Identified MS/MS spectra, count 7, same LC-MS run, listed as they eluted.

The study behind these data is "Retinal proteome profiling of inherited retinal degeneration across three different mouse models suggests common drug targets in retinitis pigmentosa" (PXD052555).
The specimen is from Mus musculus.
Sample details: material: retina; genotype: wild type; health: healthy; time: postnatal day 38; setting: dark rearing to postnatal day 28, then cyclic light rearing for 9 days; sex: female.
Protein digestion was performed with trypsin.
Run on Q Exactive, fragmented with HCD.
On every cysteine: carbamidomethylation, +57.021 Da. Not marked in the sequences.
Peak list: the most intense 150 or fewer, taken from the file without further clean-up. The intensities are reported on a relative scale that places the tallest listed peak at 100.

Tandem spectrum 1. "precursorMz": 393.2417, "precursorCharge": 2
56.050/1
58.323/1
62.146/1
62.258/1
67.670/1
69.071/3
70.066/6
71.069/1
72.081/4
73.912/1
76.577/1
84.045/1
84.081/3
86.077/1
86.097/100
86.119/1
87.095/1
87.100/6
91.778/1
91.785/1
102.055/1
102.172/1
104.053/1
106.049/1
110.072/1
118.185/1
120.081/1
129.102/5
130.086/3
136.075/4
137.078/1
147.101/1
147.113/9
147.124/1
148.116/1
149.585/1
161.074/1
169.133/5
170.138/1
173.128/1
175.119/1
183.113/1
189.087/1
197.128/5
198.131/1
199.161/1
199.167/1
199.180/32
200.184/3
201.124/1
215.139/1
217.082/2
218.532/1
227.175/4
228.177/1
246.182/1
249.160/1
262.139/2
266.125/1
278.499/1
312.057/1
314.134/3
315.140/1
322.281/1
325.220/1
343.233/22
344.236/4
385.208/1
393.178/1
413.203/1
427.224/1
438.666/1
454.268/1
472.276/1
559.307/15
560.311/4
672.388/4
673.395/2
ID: IISEPVK
Certainty: 98%
Intensity explained: 89%
Backbone bonds with an ion: 6 of 6
Peak labels:
immonium P	70.066
immonium P iso1	71.069
immonium V	72.081
immonium E-H2O	84.045
immonium K-NH3	84.081
immonium L/I	86.097
immonium L/I iso1	87.100
immonium E	102.055
y1-H2O	129.102
y1-NH3	130.086
y1	147.113
y1 iso1	148.116
internal PV-CO	169.133
internal PV-CO iso1	170.138
internal IS-CO	173.128
internal IS-H2O	183.113
internal SE-CO	189.087
internal PV	197.128
internal PV iso1	198.131
a2	199.180
a2 iso1	200.184
internal IS	201.124
internal SE	217.082
b2	227.175
b2 iso1	228.177
y2	246.182
internal SEP	314.134
internal SEP iso1	315.140
y3-H2O	325.220
y3	343.233
y3 iso1	344.236
internal SEPV	413.203
y4-H2O	454.268
y4	472.276
y5	559.307
y5 iso1	560.311
y6	672.388
y6 iso1	673.395

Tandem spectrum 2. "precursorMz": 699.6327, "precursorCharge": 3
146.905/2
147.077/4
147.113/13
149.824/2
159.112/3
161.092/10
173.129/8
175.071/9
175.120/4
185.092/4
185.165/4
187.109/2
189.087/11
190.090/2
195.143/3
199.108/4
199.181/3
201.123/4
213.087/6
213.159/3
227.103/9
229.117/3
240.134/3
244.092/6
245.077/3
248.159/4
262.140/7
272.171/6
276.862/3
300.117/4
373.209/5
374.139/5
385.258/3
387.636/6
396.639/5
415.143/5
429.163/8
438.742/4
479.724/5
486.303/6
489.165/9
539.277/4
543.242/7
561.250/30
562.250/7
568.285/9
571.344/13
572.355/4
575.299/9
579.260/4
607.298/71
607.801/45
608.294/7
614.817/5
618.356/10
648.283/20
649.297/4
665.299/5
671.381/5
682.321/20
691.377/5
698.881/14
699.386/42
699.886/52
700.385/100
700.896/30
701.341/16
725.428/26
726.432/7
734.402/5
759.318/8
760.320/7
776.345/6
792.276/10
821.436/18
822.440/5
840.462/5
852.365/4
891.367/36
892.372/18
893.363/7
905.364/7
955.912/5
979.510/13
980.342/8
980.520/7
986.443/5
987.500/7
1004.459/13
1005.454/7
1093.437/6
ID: TSPDTDSEM[+15.9949]LIDQSPSDDK
Certainty: 99%
Intensity explained: 24%
Backbone bonds with an ion: 9 of 18
Peak labels:
y1	147.113
a2	161.092
b2	189.087
b2 iso1	190.090
y2	262.140
internal SPD	300.117
internal PSDD	415.143
internal PDTD	429.163
y5-H2O	543.242
y5	561.250
y5 iso1	562.250
y6	648.283
y7-NH3	759.318
y7-NH3 iso1	760.320
y7	776.345
y8	891.367
y8 iso1	892.372
b9	980.342
y9-H2O	986.443
y9	1004.459
y9 iso1	1005.454
b10	1093.437

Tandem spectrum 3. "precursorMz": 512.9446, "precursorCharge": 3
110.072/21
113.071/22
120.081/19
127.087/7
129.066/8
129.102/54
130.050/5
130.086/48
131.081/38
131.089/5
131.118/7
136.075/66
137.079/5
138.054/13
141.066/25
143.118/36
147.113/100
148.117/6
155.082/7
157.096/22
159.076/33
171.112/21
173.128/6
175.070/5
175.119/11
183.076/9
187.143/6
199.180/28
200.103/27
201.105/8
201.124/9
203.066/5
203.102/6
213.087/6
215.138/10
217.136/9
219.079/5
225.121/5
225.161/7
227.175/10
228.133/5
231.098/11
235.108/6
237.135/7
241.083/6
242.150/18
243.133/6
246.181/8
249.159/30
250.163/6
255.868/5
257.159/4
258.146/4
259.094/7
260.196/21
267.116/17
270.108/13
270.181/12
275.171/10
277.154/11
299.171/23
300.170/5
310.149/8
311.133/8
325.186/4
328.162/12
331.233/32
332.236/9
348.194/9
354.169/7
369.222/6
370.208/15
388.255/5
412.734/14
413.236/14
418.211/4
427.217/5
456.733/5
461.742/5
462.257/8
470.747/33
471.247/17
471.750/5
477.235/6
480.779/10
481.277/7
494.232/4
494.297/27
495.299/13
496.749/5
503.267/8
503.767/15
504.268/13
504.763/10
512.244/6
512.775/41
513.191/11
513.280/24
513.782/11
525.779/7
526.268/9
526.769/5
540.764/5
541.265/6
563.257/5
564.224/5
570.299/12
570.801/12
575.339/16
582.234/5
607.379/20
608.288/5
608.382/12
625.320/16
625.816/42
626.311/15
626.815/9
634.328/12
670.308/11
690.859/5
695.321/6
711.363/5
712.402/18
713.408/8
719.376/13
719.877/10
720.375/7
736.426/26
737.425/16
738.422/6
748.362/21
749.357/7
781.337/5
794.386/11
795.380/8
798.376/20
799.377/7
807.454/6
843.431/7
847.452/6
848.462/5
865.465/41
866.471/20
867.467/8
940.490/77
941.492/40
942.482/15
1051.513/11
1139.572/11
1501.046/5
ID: VGLQAQPMHSELVK
Certainty: 99%
Intensity explained: 36%
Backbone bonds with an ion: 10 of 13
Peak labels:
immonium H	110.072
a2	129.102
y1-NH3	130.086
y1-NH3 iso1	131.089
y1	147.113
y1 iso1	148.117
b2	157.096
y2	246.181
b3	270.181
internal GLQ	299.171
internal QAQ	328.162
y6-NH3++	348.194
internal GLQA	370.208
y8-H2O++	461.742
y8++	470.747
y8++ iso1	471.247
y8++ iso2	471.750
y9-H2O++	525.779
y9-NH3++	526.268
y9-NH3++ iso1	526.769
y10++	570.299
y10++ iso1	570.801
y5	575.339
internal PMHSE	582.234
y11-H2O++	625.320
y11-NH3++	625.816
y11++	634.328
y12++	690.859
internal PMHSEL	695.321
y6	712.402
y6 iso1	713.408
y13++	719.376
y13++ iso1	719.877
y13++ iso2	720.375
y7	843.431
y8	940.490
y8 iso1	941.492
y9-NH3	1051.513
y10	1139.572

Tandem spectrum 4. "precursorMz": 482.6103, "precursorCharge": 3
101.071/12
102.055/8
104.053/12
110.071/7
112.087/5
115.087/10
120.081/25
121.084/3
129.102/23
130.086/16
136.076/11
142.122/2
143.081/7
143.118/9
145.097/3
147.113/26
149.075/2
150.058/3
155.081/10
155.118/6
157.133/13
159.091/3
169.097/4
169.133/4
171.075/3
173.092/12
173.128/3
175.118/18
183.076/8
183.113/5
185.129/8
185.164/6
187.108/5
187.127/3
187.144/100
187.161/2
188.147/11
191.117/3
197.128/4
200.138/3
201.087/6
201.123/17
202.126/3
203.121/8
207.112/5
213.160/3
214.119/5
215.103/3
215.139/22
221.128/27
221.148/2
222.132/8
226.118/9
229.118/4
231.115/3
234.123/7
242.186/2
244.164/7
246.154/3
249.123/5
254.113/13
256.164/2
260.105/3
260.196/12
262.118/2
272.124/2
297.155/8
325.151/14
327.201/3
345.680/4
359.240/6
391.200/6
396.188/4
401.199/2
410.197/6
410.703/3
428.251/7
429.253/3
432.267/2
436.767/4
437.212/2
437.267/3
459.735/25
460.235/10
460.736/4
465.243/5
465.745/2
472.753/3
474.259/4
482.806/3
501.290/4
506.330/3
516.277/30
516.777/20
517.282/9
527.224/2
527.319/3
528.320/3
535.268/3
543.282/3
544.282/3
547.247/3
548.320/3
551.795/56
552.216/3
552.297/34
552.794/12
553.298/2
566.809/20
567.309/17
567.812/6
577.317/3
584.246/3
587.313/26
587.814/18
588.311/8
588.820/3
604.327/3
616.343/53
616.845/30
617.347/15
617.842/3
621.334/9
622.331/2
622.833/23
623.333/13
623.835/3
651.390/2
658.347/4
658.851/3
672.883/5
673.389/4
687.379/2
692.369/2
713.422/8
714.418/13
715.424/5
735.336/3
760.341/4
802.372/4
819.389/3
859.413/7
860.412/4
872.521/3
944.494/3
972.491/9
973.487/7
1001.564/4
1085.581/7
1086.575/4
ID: TLVMEQRSQILK
Certainty: 99%
Intensity explained: 32%
Backbone bonds with an ion: 8 of 11
Peak labels:
immonium Q	101.071
immonium E	102.055
immonium M	104.053
immonium R-NH3	112.087
y1-H2O	129.102
y1-NH3	130.086
y1	147.113
y3++	187.144
b2-H2O	197.128
b2	215.139
y2-H2O	242.186
y2	260.196
y7-NH3++	428.251
y7++	436.767
y7++ iso1	437.267
y8++	501.290
y9++	566.809
y9++ iso1	567.309
y9++ iso2	567.812
y10++	616.343
y10++ iso1	616.845
y10++ iso2	617.347
y11++	672.883
y11++ iso1	673.389
y7	872.521
y8	1001.564

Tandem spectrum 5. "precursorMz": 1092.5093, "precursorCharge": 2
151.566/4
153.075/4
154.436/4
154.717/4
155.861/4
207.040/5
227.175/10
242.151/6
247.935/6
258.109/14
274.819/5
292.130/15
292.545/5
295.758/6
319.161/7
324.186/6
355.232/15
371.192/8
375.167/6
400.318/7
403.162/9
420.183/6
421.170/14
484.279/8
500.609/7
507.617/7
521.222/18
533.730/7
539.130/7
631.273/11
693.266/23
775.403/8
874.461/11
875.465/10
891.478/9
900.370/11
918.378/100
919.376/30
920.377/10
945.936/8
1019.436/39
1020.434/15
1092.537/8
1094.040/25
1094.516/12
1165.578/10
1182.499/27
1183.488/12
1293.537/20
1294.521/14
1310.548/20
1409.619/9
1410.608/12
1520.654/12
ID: ILQEYQVQYTPQGDSDDGK
Certainty: 99%
Intensity explained: 69%
Backbone bonds with an ion: 11 of 18
Peak labels:
b2	227.175
internal LQ	242.151
internal QE	258.109
internal YQ	292.130
y3	319.161
b3	355.232
internal LQE	371.192
internal QEY-H2O	403.162
internal QEY	421.170
b4	484.279
y5	521.222
y7	693.266
b6	775.403
b7	874.461
b7 iso1	875.465
y9-H2O	900.370
y9	918.378
y9 iso1	919.376
y9 iso2	920.377
y10	1019.436
y10 iso1	1020.434
b9	1165.578
y11	1182.499
y12-NH3	1293.537
y12	1310.548
y13	1409.619
y14-NH3	1520.654

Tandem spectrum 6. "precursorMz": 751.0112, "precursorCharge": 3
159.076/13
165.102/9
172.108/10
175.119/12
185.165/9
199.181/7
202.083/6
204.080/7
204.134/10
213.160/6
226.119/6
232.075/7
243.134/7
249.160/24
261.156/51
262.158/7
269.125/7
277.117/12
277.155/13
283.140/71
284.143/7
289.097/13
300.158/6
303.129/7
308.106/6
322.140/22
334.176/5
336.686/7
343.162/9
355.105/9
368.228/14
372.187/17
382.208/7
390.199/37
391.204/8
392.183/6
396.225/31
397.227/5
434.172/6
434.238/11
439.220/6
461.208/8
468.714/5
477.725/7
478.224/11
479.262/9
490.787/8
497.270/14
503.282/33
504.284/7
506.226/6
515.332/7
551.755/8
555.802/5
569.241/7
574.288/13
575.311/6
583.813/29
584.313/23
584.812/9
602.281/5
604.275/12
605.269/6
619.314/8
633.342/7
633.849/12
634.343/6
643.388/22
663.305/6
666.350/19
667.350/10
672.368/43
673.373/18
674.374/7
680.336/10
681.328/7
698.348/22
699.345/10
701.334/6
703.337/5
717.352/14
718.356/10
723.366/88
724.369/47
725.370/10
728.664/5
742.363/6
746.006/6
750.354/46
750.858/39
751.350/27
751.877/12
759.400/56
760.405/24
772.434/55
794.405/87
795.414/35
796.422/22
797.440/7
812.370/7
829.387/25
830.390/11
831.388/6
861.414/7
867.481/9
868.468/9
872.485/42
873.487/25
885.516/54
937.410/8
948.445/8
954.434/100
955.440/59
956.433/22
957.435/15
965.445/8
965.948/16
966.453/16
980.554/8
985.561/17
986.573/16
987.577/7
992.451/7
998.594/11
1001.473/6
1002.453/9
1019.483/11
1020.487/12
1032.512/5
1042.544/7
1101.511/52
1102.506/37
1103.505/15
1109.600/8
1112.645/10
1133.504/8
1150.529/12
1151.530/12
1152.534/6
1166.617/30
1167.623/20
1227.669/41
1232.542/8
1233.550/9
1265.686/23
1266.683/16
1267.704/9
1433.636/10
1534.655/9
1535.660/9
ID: SAYPGQITSNMFCAGYLEGGK
Certainty: 99%
Intensity explained: 47%
Backbone bonds with an ion: 15 of 20
Peak labels:
b2	159.076
y2	204.134
y3	261.156
y3 iso1	262.158
internal PGQ	283.140
internal PGQ iso1	284.143
internal CAG	289.097
internal LEG	300.158
internal TSN	303.129
b3	322.140
internal GYL	334.176
y4-H2O	372.187
y4	390.199
y4 iso1	391.204
internal PGQI	396.225
internal PGQI iso1	397.227
internal TSNM	434.172
y9-H2O++	468.714
y9++	477.725
internal PGQIT	497.270
y5	503.282
y5 iso1	504.284
b6	604.275
y6	666.350
y6 iso1	667.350
b7	717.352
b7 iso1	718.356
y7	723.366
y7 iso1	724.369
y7 iso2	725.370
y8	794.405
y8 iso1	795.414
y8 iso2	796.422
y9-NH3	937.410
y9	954.434
y9 iso1	955.440
y18++	965.445
y18++ iso1	965.948
y18++ iso2	966.453
b10-H2O	1001.473
b10-NH3	1002.453
b10	1019.483
b10 iso1	1020.487
y10	1101.511
y10 iso1	1102.506
y10 iso2	1103.505
b11-NH3	1133.504
b11	1150.529
b11 iso1	1151.530
b11 iso2	1152.534
y11	1232.542
y11 iso1	1233.550
y13	1433.636
y14	1534.655
y14 iso1	1535.660

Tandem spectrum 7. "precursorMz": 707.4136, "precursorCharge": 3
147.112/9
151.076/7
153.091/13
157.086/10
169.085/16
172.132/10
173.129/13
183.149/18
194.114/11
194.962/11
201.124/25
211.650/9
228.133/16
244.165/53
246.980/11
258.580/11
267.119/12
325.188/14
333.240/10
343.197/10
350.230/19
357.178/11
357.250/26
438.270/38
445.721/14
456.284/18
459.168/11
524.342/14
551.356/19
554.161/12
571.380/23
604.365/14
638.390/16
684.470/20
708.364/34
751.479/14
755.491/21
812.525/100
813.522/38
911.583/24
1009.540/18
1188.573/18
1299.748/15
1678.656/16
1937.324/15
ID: ISPILNLEEEAVGAITILPK
Certainty: 99%
Intensity explained: 59%
Backbone bonds with an ion: 13 of 19
Peak labels:
y1	147.112
a2	173.129
b2	201.124
internal LN	228.133
y2	244.165
internal GAIT	343.197
internal NLE	357.178
y3	357.250
internal PILN	438.270
b5	524.342
internal PILNL	551.356
y5	571.380
b6	638.390
y6	684.470
b7	751.479
y7	755.491
y8	812.525
y8 iso1	813.522
y9	911.583
b9	1009.540